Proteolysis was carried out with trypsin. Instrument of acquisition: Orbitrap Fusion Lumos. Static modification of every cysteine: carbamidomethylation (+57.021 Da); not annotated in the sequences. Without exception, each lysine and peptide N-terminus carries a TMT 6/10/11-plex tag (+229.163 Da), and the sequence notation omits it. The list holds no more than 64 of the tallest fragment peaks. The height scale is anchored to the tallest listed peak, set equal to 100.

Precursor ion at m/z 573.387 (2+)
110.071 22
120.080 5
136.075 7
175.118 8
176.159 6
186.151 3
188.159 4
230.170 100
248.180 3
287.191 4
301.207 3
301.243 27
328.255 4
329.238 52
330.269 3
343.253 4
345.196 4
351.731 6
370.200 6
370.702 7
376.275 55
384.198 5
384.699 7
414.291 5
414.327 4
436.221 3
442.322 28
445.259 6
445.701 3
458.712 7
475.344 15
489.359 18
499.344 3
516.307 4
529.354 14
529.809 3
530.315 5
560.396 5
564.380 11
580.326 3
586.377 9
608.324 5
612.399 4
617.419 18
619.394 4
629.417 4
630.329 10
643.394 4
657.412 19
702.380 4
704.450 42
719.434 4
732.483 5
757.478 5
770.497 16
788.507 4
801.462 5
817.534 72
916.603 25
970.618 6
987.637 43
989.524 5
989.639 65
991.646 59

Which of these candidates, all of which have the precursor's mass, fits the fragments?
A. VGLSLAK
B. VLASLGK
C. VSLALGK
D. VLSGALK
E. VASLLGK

Answer: D
Matched b and y ions per candidate: 7 for A, 6 for B, 6 for C, 12 for D and 4 for E.

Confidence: 99%
Annotated peaks: intact tag = 230.170; a1 = 301.243; b1 = 329.238; y1 = 376.275; a2 = 414.327; b2 = 442.322; y2 = 489.359; b3 = 529.354; y3 = 560.396; prec-18(2+) = 564.380; b4 = 586.377; y4 = 617.419; a5 = 629.417; b5 = 657.412; y5 = 704.450; b6 = 770.497; y6 = 817.534